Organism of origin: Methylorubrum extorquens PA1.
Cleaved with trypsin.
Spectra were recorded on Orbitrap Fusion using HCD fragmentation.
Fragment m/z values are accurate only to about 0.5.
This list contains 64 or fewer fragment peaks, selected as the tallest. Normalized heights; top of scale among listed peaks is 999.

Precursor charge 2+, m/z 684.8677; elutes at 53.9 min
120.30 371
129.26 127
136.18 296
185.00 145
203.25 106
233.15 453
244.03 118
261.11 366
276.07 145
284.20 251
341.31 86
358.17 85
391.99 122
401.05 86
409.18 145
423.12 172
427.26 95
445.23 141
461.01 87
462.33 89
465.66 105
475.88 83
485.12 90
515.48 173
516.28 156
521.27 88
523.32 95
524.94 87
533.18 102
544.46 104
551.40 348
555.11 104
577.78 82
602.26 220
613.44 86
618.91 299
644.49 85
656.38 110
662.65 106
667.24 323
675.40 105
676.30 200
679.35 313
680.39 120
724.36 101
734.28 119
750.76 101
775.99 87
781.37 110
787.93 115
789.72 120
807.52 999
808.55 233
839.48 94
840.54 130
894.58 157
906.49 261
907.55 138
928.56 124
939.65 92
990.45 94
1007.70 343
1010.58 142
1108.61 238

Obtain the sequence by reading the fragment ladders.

The precursor has m/z 684.8677 and charge 2+, which gives a neutral mass of 1367.721 Da.

The y ions, taken from the C-terminus, build up from water plus a proton (19.018):
y2 276.07: +257.05 = maybe A + W, or C(+57.02) + P, or E + K/Q, or R + T; order not shown
y3 423.12: +147.05 = F
y4 551.40: +128.28 = K/Q
y5 679.35: +127.95 = K/Q
y6 807.52: +128.17 = K/Q
y7 906.49: +98.97 = V
y8 1007.70: +101.21 = T
y9 1108.61: +100.91 = T
The last y ion falls 260.12 short of MH+, which corresponds to maybe E + M, or F + L/I, or L/I + M(+15.99), or P + Y; order not shown

That gives [260.12 Da]TTV(K/Q)(K/Q)(K/Q)F[257.05 Da]; these steps do not settle the rest.

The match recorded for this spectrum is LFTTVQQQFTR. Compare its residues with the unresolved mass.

260.12 Da is LF, whose residues add up to 260.152.
257.05 Da is TR, whose residues add up to 257.149.
Its calculated mass is 1367.720 Da, and the precursor gives 1367.721.

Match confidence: near certain
Ions assigned: 120.30 (imm(F)), 233.15 (a2+), 261.11 (b2+), 276.07 (y2+), 423.12 (y3+), 445.23 (b4-H2O+), 544.46 (b5-H2O+), 551.40 (y4+), 679.35 (y5+), 680.39 (y5+ isotope), 807.52 (y6+), 808.55 (y6+ isotope), 906.49 (y7+), 907.55 (y7+ isotope), 928.56 (b8-H2O+), 1007.70 (y8+), 1108.61 (y9+)